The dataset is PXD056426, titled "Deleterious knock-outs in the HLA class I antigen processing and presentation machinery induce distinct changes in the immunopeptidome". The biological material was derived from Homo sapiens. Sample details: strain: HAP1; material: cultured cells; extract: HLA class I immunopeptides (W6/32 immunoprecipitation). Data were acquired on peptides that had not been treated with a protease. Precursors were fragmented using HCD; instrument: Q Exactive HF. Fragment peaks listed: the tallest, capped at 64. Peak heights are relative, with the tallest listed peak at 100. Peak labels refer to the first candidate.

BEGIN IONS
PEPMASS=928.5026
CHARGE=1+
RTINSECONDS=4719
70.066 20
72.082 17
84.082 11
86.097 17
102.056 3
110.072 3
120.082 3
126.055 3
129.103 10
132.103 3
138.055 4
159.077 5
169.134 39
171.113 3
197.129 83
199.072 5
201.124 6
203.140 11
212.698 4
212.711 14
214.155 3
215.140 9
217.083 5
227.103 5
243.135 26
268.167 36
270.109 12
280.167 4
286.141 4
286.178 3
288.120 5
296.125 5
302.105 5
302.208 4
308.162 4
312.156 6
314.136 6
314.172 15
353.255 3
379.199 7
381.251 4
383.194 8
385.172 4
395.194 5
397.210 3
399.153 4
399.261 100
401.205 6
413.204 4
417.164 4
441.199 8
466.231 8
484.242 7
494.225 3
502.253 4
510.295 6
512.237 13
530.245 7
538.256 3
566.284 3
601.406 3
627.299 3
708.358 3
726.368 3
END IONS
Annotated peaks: 70.066 is immonium P | 72.082 is immonium V | 86.097 is immonium L/I | 102.056 is immonium E | 132.103 is y1 | 159.077 is int. AS | 169.134 is int. PV-CO | 171.113 is int. VA | 197.129 is int. PV | 199.072 is int. SE-H2O | 203.140 is y2 | 215.140 is a2 | 217.083 is int. SE | 227.103 is int. EP | 243.135 is b2 | 268.167 is int. PVA | 270.109 is int. EAS-H2O | 286.178 is a3 | 288.120 is int. EAS | 296.125 is int. SEP-H2O | 302.208 is y3 | 314.136 is int. SEP | 314.172 is b3 | 381.251 is y4-H2O | 383.194 is b4-H2O | 385.172 is int. ASEP | 397.210 is int. EPVA | 399.261 is y4 | 401.205 is b4 | 413.204 is int. SEPV | 417.164 is int. EASE | 502.253 is a5 | 510.295 is y5-H2O | 512.237 is b5-H2O | 530.245 is b5 | 627.299 is b6 | 708.358 is b7-H2O | 726.368 is b7
Call: LEASEPVAL
Match confidence: 0.99
Mods: none
Mass error: +4.3 ppm
Intensity explained: 79%
Protein match: Arrestin domain-containing protein 4 (ARRDC4, Q8NCT1)
Stretches of unproven order: L1-E2